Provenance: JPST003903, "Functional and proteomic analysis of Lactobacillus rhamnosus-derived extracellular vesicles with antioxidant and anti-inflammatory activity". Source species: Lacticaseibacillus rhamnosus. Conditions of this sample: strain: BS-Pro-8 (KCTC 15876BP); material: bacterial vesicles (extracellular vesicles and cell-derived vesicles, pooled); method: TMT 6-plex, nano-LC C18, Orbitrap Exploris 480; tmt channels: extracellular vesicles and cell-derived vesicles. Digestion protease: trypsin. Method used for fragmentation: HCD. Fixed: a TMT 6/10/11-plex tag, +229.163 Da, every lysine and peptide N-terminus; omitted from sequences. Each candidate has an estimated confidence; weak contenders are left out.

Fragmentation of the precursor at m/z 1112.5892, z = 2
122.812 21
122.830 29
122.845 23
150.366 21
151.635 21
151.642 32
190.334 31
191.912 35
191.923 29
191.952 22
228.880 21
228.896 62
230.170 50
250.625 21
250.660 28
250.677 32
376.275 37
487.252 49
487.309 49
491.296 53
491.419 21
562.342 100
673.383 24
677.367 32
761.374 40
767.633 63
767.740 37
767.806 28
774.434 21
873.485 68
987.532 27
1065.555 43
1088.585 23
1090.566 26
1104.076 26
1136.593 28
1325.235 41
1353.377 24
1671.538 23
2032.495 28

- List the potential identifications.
  TGVWTGAYATNPVN[Deamidated]GEK
Chance of being right: 0.99

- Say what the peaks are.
  whole tag = 230.170; y1+ = 376.275; b3+ = 487.309; y3+ = 562.342; b4+ = 673.383; y4+ = 677.367; b5+ = 774.434; y6+ = 873.485; y7+ = 987.532; b8+ = 1065.555; y8+ = 1088.585; precursor-NH3++ = 1104.076; b9+ = 1136.593

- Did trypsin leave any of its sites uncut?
  Missed cleavages: none.

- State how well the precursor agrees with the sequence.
  Theoretical m/z 1112.5861; mass error +2.7 ppm.